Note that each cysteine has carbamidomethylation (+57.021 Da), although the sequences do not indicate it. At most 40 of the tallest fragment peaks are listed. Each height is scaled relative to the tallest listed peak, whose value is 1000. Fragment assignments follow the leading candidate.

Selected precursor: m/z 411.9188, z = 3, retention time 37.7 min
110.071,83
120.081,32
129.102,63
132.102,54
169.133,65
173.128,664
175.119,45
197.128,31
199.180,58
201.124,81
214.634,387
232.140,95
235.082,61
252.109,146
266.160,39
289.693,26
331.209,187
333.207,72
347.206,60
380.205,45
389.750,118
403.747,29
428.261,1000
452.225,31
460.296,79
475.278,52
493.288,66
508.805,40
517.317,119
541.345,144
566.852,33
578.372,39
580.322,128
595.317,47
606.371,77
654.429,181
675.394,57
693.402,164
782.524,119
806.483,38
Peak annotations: y1 +R 175.12; y2 +G 232.14; y3 +V 331.21; y4 +P 428.26; y4++ 214.63; y5 +L 541.35; y6 +L 654.43; y7 +K 782.52; y8++ +H 460.30; y9++ +N 517.32; y10++ +V 566.85; b2 +TV 201.12; b4 +NH 452.23; b5 +K 580.32; b6 +L 693.40; b6++ 347.21; b7 +L 806.48; b7++ 403.75; y9-NH3++ 508.81; b6-H2O 675.39; a2 173.13; internal-PV-CO 169.13; internal-PV 197.13; internal-NH 252.11; internal-HK 266.16; internal-NHK 380.21; internal-NHKL 493.29; immonium H 110.07
Best hit: TVNHKLLPVGR (99%)
Modified residues: none | Formula: C55H96N18O14 | Mass error: -0.6 ppm | Bond coverage: 10 of 10 | Protein's organism: Homo sapiens | Neutral mass: 1232.735 Da | Stretches of unproven order: none

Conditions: The sample analysed here came from Homo sapiens. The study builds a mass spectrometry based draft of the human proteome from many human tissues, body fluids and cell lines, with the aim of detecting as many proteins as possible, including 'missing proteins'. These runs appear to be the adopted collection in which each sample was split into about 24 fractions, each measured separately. The method of fragmentation was HCD.